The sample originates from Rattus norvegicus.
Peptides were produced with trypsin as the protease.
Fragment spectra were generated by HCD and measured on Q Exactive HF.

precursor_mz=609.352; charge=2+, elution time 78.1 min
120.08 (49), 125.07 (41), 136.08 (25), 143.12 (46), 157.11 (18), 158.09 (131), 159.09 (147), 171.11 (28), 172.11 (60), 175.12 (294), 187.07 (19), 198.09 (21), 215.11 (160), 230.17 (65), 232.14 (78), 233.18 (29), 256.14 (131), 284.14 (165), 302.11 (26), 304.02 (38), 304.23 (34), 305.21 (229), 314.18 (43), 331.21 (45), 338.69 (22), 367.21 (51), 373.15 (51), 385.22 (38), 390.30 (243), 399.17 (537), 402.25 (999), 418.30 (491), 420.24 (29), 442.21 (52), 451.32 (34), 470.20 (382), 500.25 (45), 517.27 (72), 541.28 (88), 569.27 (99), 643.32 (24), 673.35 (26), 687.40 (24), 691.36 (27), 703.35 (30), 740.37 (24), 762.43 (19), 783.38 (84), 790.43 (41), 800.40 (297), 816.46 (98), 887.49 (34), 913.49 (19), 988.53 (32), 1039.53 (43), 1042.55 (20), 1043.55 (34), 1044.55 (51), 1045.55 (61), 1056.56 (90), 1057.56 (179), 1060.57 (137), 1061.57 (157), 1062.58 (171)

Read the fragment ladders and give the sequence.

With m/z 609.352 and charge 2+, the precursor has a neutral mass of 1216.689 Da.

Starting from water plus a proton (19.018), the y series reads from the C-terminus:
y1 175.12: +156.10 = R
y2 232.14: +57.02 = G
y3 331.21: +99.07 = V
y4 402.25: +71.04 = A
y5 517.27: +115.02 = D
y6 703.35: +186.08 = W
y7 800.40: +97.05 = P
Whole peptide (MH+) minus the last y ion: 417.30 = L/I with the terminal +304.21

b ladder, starting at 1.007 for a proton, read from the N-terminus:
b1 418.30: +417.29 = L/I with the terminal +304.21
b? 816.46: +398.16 = a gap, left open
b? 887.49: +71.03 = A
From the last b ion to the whole peptide (MH+, less water): 312.20 = a gap consistent with R + R

The matched peptide reads [+304.2071]-LPWDAVGR and has a calculated mass of 1216.689 Da. These steps cannot tell L from I.

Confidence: 99%
Explained peaks: 143.12 -> int. AV-CO; 157.11 -> y1-H2O; 158.09 -> y1-NH3; 159.09 -> W immonium; 171.11 -> int. AV; 175.12 -> y1; 187.07 -> int. DA; 215.11 -> y2-NH3; 232.14 -> y2; 256.14 -> int. PW-CO; 284.14 -> int. PW; 302.11 -> int. WD; 305.21 -> intact tag; 314.18 -> y3-NH3; 331.21 -> y3; 373.15 -> int. WDA; 385.22 -> y4-NH3; 390.30 -> a1; 399.17 -> int. PWD; 402.25 -> y4; 418.30 -> b1; 470.20 -> int. PWDA; 500.25 -> y5-NH3; 517.27 -> y5; 569.27 -> int. PWDAV; 703.35 -> y6; 783.38 -> y7-NH3; 800.40 -> y7; 816.46 -> b4; 887.49 -> b5